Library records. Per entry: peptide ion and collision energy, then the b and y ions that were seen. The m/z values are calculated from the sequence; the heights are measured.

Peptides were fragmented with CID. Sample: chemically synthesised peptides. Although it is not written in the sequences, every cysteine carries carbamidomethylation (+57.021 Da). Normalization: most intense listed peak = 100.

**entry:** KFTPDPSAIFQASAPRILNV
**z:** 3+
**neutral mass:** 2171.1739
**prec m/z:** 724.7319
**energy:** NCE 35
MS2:
mz=232.1292 | intensity=5 | ion=y2
mz=276.1707 | intensity=3 | ion=b2
mz=345.2133 | intensity=3 | ion=y3
mz=356.2292 | intensity=3 | ion=y6++
mz=377.2183 | intensity=2 | ion=b3
mz=458.2973 | intensity=1 | ion=y4
mz=470.7823 | intensity=3 | ion=y9++
mz=479.2556 | intensity=1 | ion=b9++
mz=534.8116 | intensity=2 | ion=y10++
mz=552.7899 | intensity=7 | ion=b10++
mz=589.2980 | intensity=6 | ion=b5
mz=608.3458 | intensity=7 | ion=y11++
mz=616.8192 | intensity=10 | ion=b11++
mz=652.3377 | intensity=46 | ion=b12++
mz=664.8879 | intensity=2 | ion=y12++
mz=686.3508 | intensity=24 | ion=b6
mz=695.8537 | intensity=26 | ion=b13++
mz=700.4064 | intensity=1 | ion=y13++
mz=711.4512 | intensity=97 | ion=y6
mz=731.3723 | intensity=10 | ion=b14++
mz=779.8986 | intensity=2 | ion=b15++
mz=782.4883 | intensity=15 | ion=y7
mz=792.4489 | intensity=2 | ion=y15++
mz=844.4199 | intensity=2 | ion=b8
mz=857.9492 | intensity=4 | ion=b16++
mz=869.5203 | intensity=29 | ion=y8
mz=898.4887 | intensity=2 | ion=y17++
mz=914.4912 | intensity=20 | ion=b17++
mz=940.5574 | intensity=13 | ion=y9
mz=949.0125 | intensity=1 | ion=y18++
mz=957.5040 | intensity=7 | ion=b9
mz=971.0333 | intensity=100 | ion=b18++
mz=1022.5468 | intensity=2 | ion=y19++
mz=1028.0547 | intensity=28 | ion=b19++
mz=1068.6160 | intensity=4 | ion=y10
mz=1104.5724 | intensity=3 | ion=b10
mz=1232.6310 | intensity=3 | ion=b11

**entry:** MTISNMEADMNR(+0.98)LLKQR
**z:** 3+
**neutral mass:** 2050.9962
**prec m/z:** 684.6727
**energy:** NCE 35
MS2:
mz=233.0954 | intensity=6 | ion=b2
mz=346.1795 | intensity=1 | ion=b3
mz=431.2725 | intensity=1 | ion=y3
mz=433.2115 | intensity=2 | ion=b4
mz=530.3082 | intensity=4 | ion=y8++
mz=544.3566 | intensity=1 | ion=y4
mz=547.2545 | intensity=1 | ion=b5
mz=587.8217 | intensity=3 | ion=y9++
mz=623.3403 | intensity=9 | ion=y10++
mz=657.4406 | intensity=6 | ion=y5
mz=678.2949 | intensity=4 | ion=b6
mz=753.3818 | intensity=12 | ion=y12++
mz=754.8307 | intensity=2 | ion=b13++
mz=810.4033 | intensity=20 | ion=y13++
mz=811.3727 | intensity=2 | ion=b14++
mz=853.9193 | intensity=71 | ion=y14++
mz=910.4613 | intensity=100 | ion=y15++
mz=939.4495 | intensity=1 | ion=b16++
mz=960.9851 | intensity=38 | ion=y16++

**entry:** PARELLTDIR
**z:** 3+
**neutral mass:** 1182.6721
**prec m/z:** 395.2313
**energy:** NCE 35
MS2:
mz=175.1190 | intensity=2 | ion=y1
mz=227.6241 | intensity=2 | ion=b4++
mz=252.6425 | intensity=3 | ion=y4++
mz=284.1661 | intensity=7 | ion=b5++
mz=288.2030 | intensity=85 | ion=y2
mz=309.1845 | intensity=1 | ion=y5++
mz=325.1983 | intensity=3 | ion=b3
mz=340.7081 | intensity=19 | ion=b6++
mz=403.2299 | intensity=5 | ion=y3
mz=448.7455 | intensity=100 | ion=b8++
mz=454.2408 | intensity=2 | ion=b4
mz=504.2776 | intensity=22 | ion=y4
mz=505.2875 | intensity=4 | ion=b9++
mz=508.2984 | intensity=3 | ion=y8++
mz=543.8170 | intensity=6 | ion=y9++
mz=567.3250 | intensity=10 | ion=b5
mz=617.3617 | intensity=3 | ion=y5
mz=680.4090 | intensity=6 | ion=b6

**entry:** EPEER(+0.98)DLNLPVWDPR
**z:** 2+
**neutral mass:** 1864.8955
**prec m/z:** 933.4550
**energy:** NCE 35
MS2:
mz=272.1717 | intensity=15 | ion=y2
mz=387.1987 | intensity=6 | ion=y3
mz=573.2780 | intensity=10 | ion=y4
mz=672.3464 | intensity=2 | ion=y5
mz=740.3594 | intensity=2 | ion=b12++
mz=769.3992 | intensity=100 | ion=y6
mz=797.8728 | intensity=6 | ion=b13++
mz=820.4073 | intensity=1 | ion=y13++
mz=868.9338 | intensity=3 | ion=y14++
mz=870.3840 | intensity=3 | ion=b7
mz=882.4832 | intensity=20 | ion=y7
mz=984.4269 | intensity=2 | ion=b8
mz=996.5261 | intensity=15 | ion=y8
mz=1097.5110 | intensity=9 | ion=b9
mz=1109.6102 | intensity=6 | ion=y9
mz=1224.6372 | intensity=14 | ion=y10
mz=1293.6321 | intensity=2 | ion=b11
mz=1381.7223 | intensity=2 | ion=y11
mz=1479.7114 | intensity=3 | ion=b12
mz=1594.7384 | intensity=13 | ion=b13

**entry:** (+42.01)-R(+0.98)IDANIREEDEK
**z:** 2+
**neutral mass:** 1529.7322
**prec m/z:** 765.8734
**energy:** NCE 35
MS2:
mz=276.1554 | intensity=48 | ion=y2
mz=313.1870 | intensity=1 | ion=b2
mz=391.1823 | intensity=14 | ion=y3
mz=428.2140 | intensity=2 | ion=b3
mz=459.7300 | intensity=1 | ion=y7++
mz=499.2511 | intensity=3 | ion=b4
mz=506.2645 | intensity=1 | ion=b8++
mz=516.7515 | intensity=2 | ion=y8++
mz=520.2249 | intensity=11 | ion=y4
mz=552.2700 | intensity=74 | ion=y9++
mz=609.7835 | intensity=17 | ion=y10++
mz=613.2940 | intensity=3 | ion=b5
mz=628.2993 | intensity=1 | ion=b10++
mz=649.2675 | intensity=6 | ion=y5
mz=666.3255 | intensity=100 | ion=y11++
mz=692.8206 | intensity=4 | ion=b11++
mz=726.3781 | intensity=15 | ion=b6
mz=805.3687 | intensity=12 | ion=y6
mz=882.4792 | intensity=4 | ion=b7
mz=918.4527 | intensity=7 | ion=y7
mz=1011.5218 | intensity=8 | ion=b8
mz=1032.4956 | intensity=11 | ion=y8
mz=1103.5327 | intensity=21 | ion=y9
mz=1140.5643 | intensity=12 | ion=b9
mz=1218.5597 | intensity=17 | ion=y10
mz=1255.5913 | intensity=91 | ion=b10
mz=1331.6438 | intensity=21 | ion=y11
mz=1384.6339 | intensity=10 | ion=b11

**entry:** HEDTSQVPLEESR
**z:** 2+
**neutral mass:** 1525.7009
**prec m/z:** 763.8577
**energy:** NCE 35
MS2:
mz=262.1510 | intensity=7 | ion=y2
mz=267.1088 | intensity=15 | ion=b2
mz=382.1357 | intensity=6 | ion=b3
mz=391.1936 | intensity=5 | ion=y3
mz=483.1834 | intensity=4 | ion=b4
mz=520.2361 | intensity=3 | ion=y4
mz=522.7697 | intensity=1 | ion=y9++
mz=570.2155 | intensity=3 | ion=b5
mz=573.2935 | intensity=2 | ion=y10++
mz=630.8069 | intensity=4 | ion=y11++
mz=633.3203 | intensity=6 | ion=y5
mz=676.8019 | intensity=1 | ion=b12++
mz=695.3282 | intensity=2 | ion=y12++
mz=698.2740 | intensity=11 | ion=b6
mz=730.3730 | intensity=100 | ion=y6
mz=797.3424 | intensity=54 | ion=b7
mz=829.4414 | intensity=23 | ion=y7
mz=894.3952 | intensity=1 | ion=b8
mz=957.5000 | intensity=7 | ion=y8
mz=1007.4792 | intensity=4 | ion=b9
mz=1044.5320 | intensity=16 | ion=y9
mz=1136.5219 | intensity=5 | ion=b10
mz=1145.5797 | intensity=21 | ion=y10
mz=1260.6067 | intensity=59 | ion=y11
mz=1265.5645 | intensity=10 | ion=b11
mz=1352.5964 | intensity=1 | ion=b12
mz=1389.6492 | intensity=15 | ion=y12